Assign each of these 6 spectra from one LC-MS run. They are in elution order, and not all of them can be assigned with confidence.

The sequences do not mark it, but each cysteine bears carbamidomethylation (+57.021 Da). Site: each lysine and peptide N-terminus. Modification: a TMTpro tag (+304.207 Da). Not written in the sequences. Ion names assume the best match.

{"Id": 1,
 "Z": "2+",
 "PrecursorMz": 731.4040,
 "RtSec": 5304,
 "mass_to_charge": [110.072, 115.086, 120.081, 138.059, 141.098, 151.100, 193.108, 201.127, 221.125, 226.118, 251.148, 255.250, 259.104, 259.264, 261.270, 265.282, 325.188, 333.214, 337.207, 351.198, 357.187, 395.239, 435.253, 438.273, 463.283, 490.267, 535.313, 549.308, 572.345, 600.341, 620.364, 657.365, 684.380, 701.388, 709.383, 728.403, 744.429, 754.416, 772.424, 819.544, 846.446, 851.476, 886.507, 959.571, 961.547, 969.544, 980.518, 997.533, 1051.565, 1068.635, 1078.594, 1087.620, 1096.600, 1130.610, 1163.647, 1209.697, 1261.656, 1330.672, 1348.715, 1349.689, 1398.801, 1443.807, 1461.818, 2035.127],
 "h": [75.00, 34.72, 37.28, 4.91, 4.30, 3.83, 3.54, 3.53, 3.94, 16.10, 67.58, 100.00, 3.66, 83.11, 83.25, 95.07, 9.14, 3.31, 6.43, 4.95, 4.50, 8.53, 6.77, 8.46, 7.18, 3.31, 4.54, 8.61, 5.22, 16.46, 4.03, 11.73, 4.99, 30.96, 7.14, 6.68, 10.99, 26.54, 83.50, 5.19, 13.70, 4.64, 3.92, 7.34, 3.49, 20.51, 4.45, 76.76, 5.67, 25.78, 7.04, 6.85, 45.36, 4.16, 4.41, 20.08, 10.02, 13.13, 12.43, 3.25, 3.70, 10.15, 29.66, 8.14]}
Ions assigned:
110.072 → H immonium
120.081 → F immonium
325.188 → internal-PQV
438.273 → internal-PQVL
463.283 → b(2)+
490.267 → b(7)-H2O++
572.345 → a(3)+
600.341 → b(3)+
701.388 → b(4)+
744.429 → a(5)+
754.416 → b(5)-H2O+
772.424 → b(5)+
851.476 → b(6)-H2O+
969.544 → a(7)+
980.518 → b(7)-NH3+
997.533 → b(7)+
1078.594 → b(8)-H2O+
1096.600 → b(8)+
1209.697 → b(9)+
Leading candidate: ASHTAPQVLFS (confident)
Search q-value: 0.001 | Observed mass: 1460.793 Da | Residues whose order the peaks leave open: A1-S2, P6-Q7, F10-S11

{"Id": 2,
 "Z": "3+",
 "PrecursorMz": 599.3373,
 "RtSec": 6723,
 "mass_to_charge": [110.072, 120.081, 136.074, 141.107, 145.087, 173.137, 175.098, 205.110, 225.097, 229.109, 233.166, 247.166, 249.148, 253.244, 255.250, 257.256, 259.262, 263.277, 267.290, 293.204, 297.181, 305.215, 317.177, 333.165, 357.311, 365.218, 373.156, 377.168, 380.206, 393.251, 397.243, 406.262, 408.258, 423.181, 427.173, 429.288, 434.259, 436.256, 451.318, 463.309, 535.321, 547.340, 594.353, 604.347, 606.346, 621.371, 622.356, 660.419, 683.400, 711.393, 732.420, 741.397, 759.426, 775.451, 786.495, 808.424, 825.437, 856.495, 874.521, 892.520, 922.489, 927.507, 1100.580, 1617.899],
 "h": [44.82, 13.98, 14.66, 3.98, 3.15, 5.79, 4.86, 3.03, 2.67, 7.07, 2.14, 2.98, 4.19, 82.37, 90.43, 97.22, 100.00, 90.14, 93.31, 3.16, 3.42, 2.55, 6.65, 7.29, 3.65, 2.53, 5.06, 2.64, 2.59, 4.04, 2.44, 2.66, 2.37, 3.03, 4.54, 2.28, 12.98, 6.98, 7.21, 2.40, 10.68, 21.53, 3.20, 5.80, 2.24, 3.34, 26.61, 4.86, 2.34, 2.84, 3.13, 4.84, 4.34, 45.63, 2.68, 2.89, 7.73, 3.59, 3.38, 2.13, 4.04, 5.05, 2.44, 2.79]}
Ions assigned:
136.074 → Y immonium
305.215 → cleaved tag
406.262 → a(1)+
434.259 → b(1)+
451.318 → y(1)+
547.340 → b(2)+
660.419 → b(3)+
711.393 → y(3)+
775.451 → b(4)+
808.424 → y(4)-NH3+
825.437 → y(4)+
856.495 → b(5)-H2O+
874.521 → b(5)+
922.489 → y(5)+
Leading candidate: ELLDVPNN[Ammonia-loss]YK (doubtful); ELLDVPN[Ammonia-loss]NYK (doubtful)
Observed mass: 1794.990 Da

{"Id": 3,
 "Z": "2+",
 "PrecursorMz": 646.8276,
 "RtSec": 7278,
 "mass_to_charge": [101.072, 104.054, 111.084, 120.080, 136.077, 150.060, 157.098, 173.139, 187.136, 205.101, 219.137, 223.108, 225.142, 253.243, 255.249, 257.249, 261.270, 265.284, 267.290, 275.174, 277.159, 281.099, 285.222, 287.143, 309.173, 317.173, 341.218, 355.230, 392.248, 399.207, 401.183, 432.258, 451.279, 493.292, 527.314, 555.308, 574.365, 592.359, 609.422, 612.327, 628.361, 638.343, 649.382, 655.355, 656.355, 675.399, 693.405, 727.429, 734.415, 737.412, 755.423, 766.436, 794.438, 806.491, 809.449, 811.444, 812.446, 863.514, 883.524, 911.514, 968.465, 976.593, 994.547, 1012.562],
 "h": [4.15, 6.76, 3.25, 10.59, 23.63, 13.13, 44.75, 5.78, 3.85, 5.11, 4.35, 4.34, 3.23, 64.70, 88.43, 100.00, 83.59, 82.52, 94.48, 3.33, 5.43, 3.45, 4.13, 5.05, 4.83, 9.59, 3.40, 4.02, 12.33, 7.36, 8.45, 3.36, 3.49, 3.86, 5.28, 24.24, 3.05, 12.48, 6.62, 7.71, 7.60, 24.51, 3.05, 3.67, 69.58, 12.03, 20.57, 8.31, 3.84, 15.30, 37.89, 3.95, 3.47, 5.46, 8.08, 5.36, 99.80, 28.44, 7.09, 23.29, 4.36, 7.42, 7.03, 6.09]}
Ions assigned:
104.054 → M immonium
136.077 → Y immonium
150.060 → y(1)+
281.099 → y(2)+
392.248 → b(1)+
527.314 → a(2)+
555.308 → b(2)+
628.361 → a(3)+
638.343 → b(3)-H2O+
656.355 → b(3)+
727.429 → a(4)+
737.412 → b(4)-H2O+
755.423 → b(4)+
794.438 → b(5)-H2O+
812.446 → b(5)+
883.524 → a(6)+
911.514 → b(6)+
994.547 → b(7)-H2O+
1012.562 → b(7)+
Leading candidate: SYTVGVTMM (confident)
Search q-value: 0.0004 | Observed mass: 1291.641 Da | Residues whose order the peaks leave open: none

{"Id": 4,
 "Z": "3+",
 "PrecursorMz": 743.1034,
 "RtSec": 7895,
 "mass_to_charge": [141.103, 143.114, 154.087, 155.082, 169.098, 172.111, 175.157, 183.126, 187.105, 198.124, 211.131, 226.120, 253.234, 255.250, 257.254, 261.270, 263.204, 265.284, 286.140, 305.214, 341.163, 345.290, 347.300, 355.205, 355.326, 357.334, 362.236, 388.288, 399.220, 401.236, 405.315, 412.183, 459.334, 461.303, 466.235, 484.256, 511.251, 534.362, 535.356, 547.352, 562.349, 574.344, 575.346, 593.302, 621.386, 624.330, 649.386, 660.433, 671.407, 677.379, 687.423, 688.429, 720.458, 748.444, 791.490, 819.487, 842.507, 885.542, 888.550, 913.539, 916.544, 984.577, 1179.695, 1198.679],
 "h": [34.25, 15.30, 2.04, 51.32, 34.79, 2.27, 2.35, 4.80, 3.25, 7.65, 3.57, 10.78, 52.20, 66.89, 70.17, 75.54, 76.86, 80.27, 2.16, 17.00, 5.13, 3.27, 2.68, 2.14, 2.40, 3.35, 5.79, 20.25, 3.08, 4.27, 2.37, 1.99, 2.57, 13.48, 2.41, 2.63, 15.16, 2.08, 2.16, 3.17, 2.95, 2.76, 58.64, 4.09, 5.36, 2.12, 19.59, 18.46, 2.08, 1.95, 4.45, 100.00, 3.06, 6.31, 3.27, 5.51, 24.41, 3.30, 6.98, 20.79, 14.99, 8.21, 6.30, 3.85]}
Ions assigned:
226.120 → internal-PGA
286.140 → internal-AVD
305.214 → cleaved tag
362.236 → b(1)+
399.220 → internal-AVDL
401.236 → y(5)-H2O++
461.303 → b(2)+
511.251 → internal-PGAAVD
547.352 → a(3)+
562.349 → y(2)-H2O+
575.346 → b(3)+
649.386 → y(3)+
660.433 → a(4)+
671.407 → b(4)-NH3+
688.429 → b(4)+
748.444 → y(4)+
819.487 → y(5)+
842.507 → b(6)+
885.542 → a(7)+
913.539 → b(7)+
916.544 → y(6)+
984.577 → b(8)+
1198.679 → b(10)+
Leading candidate: GVNLPGAAVDLPAVS[Dehydrated]EK (tentative); GVNLPGAAVDLPAVSE[Dehydrated]K (tentative)
Observed mass: 2226.288 Da

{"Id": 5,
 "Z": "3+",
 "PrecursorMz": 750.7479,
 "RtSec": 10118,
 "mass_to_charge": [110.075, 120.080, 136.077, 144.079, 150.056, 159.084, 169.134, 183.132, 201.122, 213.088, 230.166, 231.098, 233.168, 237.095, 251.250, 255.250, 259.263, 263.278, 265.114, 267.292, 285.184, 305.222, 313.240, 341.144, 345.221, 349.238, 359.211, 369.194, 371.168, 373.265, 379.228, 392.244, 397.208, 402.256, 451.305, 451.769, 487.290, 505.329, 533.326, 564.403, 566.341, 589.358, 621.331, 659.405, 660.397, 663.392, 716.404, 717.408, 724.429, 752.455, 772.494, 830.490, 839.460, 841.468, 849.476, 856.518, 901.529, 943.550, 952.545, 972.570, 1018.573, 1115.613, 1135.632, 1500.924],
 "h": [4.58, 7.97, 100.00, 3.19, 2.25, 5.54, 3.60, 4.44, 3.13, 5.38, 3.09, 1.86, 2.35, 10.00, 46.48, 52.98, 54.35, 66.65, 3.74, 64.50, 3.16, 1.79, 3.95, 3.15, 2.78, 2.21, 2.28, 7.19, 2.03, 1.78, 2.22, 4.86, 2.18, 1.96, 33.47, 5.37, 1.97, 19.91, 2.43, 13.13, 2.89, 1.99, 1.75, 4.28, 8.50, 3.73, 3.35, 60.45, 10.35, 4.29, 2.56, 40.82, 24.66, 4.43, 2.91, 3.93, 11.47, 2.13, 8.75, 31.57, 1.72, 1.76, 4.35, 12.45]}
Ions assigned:
136.077 → Y immonium
213.088 → internal-PD
392.244 → b(1)+
397.208 → internal-PDLA
505.329 → b(2)+
564.403 → y(2)+
717.408 → b(4)+
724.429 → y(3)+
830.490 → b(5)+
839.460 → y(4)+
901.529 → b(6)+
952.545 → y(5)+
972.570 → b(7)+
1115.613 → y(6)+
1135.632 → b(8)+
Leading candidate: SIPDLAAYYIDCIK (confident)
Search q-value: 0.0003 | Observed mass: 2249.222 Da | Residues whose order the peaks leave open: P3-D4, I13-K14

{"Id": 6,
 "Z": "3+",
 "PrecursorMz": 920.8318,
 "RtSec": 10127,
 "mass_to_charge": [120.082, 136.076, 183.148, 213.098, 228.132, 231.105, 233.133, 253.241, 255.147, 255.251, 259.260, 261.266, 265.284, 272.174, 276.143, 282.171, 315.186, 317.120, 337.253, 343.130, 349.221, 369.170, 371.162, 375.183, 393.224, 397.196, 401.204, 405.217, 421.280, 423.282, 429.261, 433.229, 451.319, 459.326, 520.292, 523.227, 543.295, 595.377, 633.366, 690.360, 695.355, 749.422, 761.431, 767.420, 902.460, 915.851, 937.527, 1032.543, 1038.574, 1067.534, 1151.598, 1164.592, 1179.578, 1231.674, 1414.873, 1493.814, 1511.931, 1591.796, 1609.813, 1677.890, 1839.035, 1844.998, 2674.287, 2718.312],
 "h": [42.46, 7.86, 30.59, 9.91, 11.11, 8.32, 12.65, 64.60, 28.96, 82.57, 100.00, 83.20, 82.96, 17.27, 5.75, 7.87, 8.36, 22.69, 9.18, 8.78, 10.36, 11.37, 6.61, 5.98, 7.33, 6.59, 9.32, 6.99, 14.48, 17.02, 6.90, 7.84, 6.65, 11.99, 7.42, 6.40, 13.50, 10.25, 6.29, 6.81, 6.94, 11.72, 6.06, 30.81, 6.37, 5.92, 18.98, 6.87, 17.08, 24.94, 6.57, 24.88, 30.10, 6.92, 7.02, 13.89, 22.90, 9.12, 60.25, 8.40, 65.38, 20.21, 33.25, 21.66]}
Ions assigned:
120.082 → F immonium
451.319 → y(1)+
595.377 → y(3)+
767.420 → y(5)+
937.527 → y(7)+
1038.574 → y(8)+
1067.534 → b(7)+
1164.592 → b(8)+
1591.796 → b(12)-H2O+
1609.813 → b(12)+
Leading candidate: TEVNGFDPLFNAITGLN[Deamidated]GSGK (fairly confident)
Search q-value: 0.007 | Observed mass: 2759.474 Da | Residues whose order the peaks leave open: T1-D7, L9-A12, G15-L16, N17-G18, S19-G20

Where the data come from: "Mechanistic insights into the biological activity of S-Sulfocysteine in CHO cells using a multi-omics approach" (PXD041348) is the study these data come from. Species: Cricetulus griseus. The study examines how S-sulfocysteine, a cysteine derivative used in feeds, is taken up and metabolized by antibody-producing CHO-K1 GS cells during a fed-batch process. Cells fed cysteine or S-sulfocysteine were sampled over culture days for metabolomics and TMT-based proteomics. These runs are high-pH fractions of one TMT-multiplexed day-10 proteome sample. Experimental condition: run type: fraction series; strain: CHO-K1 GS; material: cells; extract: tryptic peptides, high pH reversed-phase fraction; fraction: fraction 3. The digestion used trypsin. Mass spectrometer used: timsTOF Pro.